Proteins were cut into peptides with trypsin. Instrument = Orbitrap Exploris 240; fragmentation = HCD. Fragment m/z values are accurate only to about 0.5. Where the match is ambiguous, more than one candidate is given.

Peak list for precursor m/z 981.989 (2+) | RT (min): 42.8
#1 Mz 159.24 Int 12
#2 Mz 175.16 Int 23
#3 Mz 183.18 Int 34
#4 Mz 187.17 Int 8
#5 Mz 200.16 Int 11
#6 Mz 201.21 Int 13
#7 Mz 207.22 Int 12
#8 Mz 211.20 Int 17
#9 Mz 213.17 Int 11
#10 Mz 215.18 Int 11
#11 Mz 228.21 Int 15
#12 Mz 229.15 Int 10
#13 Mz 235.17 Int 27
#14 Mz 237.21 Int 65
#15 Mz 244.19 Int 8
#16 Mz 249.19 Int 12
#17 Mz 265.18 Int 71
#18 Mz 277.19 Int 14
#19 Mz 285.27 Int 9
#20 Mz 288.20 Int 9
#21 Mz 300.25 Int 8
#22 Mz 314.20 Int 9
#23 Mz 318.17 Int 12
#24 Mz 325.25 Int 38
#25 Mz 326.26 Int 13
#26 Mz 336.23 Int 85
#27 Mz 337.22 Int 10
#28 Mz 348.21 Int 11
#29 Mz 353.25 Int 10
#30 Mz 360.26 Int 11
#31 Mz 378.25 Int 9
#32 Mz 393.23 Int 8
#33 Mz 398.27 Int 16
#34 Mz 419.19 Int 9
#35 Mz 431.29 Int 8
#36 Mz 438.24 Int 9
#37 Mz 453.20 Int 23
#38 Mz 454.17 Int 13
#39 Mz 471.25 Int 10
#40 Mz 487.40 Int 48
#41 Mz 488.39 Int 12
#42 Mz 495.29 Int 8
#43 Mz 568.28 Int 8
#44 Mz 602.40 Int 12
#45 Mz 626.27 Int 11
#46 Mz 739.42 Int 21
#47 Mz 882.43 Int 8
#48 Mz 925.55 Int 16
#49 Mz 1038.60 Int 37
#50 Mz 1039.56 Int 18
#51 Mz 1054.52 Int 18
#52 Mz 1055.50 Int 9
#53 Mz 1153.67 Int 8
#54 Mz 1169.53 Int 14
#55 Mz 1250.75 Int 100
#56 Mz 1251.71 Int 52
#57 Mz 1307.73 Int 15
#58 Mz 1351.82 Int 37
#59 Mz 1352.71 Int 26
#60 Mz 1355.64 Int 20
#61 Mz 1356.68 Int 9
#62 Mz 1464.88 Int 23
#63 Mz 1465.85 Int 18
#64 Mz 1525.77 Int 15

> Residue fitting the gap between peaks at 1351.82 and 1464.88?
The match is leucine or isoleucine (L/I): gap 113.06, residue mass 113.08.

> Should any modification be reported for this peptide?
No reportable modification.

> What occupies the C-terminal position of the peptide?
Arginine (R)

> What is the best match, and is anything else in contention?
TYAYLTPDLWHDQALR
Chance of being right: 0.99
Alternatives: -

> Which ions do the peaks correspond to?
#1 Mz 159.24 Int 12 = immonium W
#2 Mz 175.16 Int 23 = y_1
#3 Mz 183.18 Int 34 = ?
#4 Mz 187.17 Int 8 = ?
#5 Mz 200.16 Int 11 = ?
#6 Mz 201.21 Int 13 = ?
#7 Mz 207.22 Int 12 = ?
#8 Mz 211.20 Int 17 = ?
#9 Mz 213.17 Int 11 = ?
#10 Mz 215.18 Int 11 = ?
#11 Mz 228.21 Int 15 = ?
#12 Mz 229.15 Int 10 = ?
#13 Mz 235.17 Int 27 = ?
#14 Mz 237.21 Int 65 = a_2
#15 Mz 244.19 Int 8 = ?
#16 Mz 249.19 Int 12 = ?
#17 Mz 265.18 Int 71 = b_2
#18 Mz 277.19 Int 14 = ?
#19 Mz 285.27 Int 9 = ?
#20 Mz 288.20 Int 9 = y_2
#21 Mz 300.25 Int 8 = ?
#22 Mz 314.20 Int 9 = ?
#23 Mz 318.17 Int 12 = b_3-18
#24 Mz 325.25 Int 38 = ?
#25 Mz 326.26 Int 13 = ?
#26 Mz 336.23 Int 85 = b_3
#27 Mz 337.22 Int 10 = ?
#28 Mz 348.21 Int 11 = ?
#29 Mz 353.25 Int 10 = ?
#30 Mz 360.26 Int 11 = ?
#31 Mz 378.25 Int 9 = ?
#32 Mz 393.23 Int 8 = ?
#33 Mz 398.27 Int 16 = ?
#34 Mz 419.19 Int 9 = ?
#35 Mz 431.29 Int 8 = ?
#36 Mz 438.24 Int 9 = ?
#37 Mz 453.20 Int 23 = ?
#38 Mz 454.17 Int 13 = ?
#39 Mz 471.25 Int 10 = a_4
#40 Mz 487.40 Int 48 = y_4
#41 Mz 488.39 Int 12 = y_4 isotope
#42 Mz 495.29 Int 8 = ?
#43 Mz 568.28 Int 8 = ?
#44 Mz 602.40 Int 12 = y_5
#45 Mz 626.27 Int 11 = ?
#46 Mz 739.42 Int 21 = y_6
#47 Mz 882.43 Int 8 = ?
#48 Mz 925.55 Int 16 = y_7 or b_8
#49 Mz 1038.60 Int 37 = y_8
#50 Mz 1039.56 Int 18 = y_8 isotope
#51 Mz 1054.52 Int 18 = ?
#52 Mz 1055.50 Int 9 = ?
#53 Mz 1153.67 Int 8 = y_9
#54 Mz 1169.53 Int 14 = ?
#55 Mz 1250.75 Int 100 = y_10
#56 Mz 1251.71 Int 52 = y_10 isotope
#57 Mz 1307.73 Int 15 = ?
#58 Mz 1351.82 Int 37 = y_11
#59 Mz 1352.71 Int 26 = y_11 isotope
#60 Mz 1355.64 Int 20 = ?
#61 Mz 1356.68 Int 9 = ?
#62 Mz 1464.88 Int 23 = y_12
#63 Mz 1465.85 Int 18 = y_12 isotope
#64 Mz 1525.77 Int 15 = ?